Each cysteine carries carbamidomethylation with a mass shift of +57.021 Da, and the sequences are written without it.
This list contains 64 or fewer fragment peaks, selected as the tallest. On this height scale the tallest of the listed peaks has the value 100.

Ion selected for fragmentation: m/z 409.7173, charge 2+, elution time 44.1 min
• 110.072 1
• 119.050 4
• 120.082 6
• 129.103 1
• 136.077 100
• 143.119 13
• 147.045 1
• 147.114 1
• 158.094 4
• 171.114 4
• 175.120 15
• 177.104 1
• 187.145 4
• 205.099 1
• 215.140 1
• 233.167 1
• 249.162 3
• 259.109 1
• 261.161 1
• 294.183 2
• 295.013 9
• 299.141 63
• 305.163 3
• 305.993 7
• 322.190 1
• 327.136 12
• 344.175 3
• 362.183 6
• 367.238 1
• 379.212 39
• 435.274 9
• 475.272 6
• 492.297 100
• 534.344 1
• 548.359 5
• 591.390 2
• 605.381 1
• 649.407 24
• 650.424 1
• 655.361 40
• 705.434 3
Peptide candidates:
#1 YYIGFR (prob. 99%)
PTMs: none | Elemental formula: C41H55N9O9 | Precursor mass error: +9.5 ppm | Share of listed intensity explained: 82% | Protein's organism: Homo sapiens | Stretches of unproven order: none
Ion assignments: 175.120 -> y_1 +R, 322.190 -> y_2 +F, 379.212 -> y_3 +G, 492.297 -> y_4 +I, 655.361 -> y_5 +Y, 327.136 -> b_2 +YY, 158.094 -> y_1-17, 305.163 -> y_2-17, 362.183 -> y_3-17, 475.272 -> y_4-17, 299.141 -> a_2, 143.119 -> internal-IG-28, 171.114 -> internal-IG, 177.104 -> internal-GF-28, 205.099 -> internal-GF, 120.082 -> imm F, 136.077 -> imm Y

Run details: Source organism: Homo sapiens. The protease here was trypsin. Fragmentation was done with HCD.